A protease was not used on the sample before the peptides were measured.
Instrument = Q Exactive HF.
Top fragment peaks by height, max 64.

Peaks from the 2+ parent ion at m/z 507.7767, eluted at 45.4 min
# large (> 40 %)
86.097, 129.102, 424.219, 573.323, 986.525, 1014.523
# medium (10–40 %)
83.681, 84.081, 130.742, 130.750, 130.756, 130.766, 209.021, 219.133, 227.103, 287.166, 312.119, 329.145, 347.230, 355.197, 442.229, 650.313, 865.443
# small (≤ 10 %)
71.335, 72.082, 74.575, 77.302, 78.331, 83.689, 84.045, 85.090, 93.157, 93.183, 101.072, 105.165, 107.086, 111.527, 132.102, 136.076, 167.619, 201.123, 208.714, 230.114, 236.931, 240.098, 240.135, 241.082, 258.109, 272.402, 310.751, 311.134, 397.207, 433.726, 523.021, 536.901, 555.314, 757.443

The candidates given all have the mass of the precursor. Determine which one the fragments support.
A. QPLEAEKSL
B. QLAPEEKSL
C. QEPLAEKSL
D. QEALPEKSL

The peptide is QEALPEKSL (D). Count of matched b and y ions: 4 for A, 4 for B, 6 for C and 9 for D.

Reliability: almost certain
Peak labels: 84.045 is imm. E-18, 84.081 is imm. K-17, 86.097 is imm. L/I, 101.072 is a1, 132.102 is y1, 201.123 is y2-18, 219.133 is y2, 227.103 is int(PE), 230.114 is a2, 240.098 is b2-18, 241.082 is b2-17, 258.109 is b2, 287.166 is y5^2, 311.134 is b3-18, 312.119 is b3-17, 329.145 is b3, 347.230 is y3, 355.197 is int(PEK), 424.219 is b4-18, 442.229 is b4, 555.314 is y5-18, 573.323 is y5, 650.313 is b6-18, 757.443 is y7, 865.443 is b8-18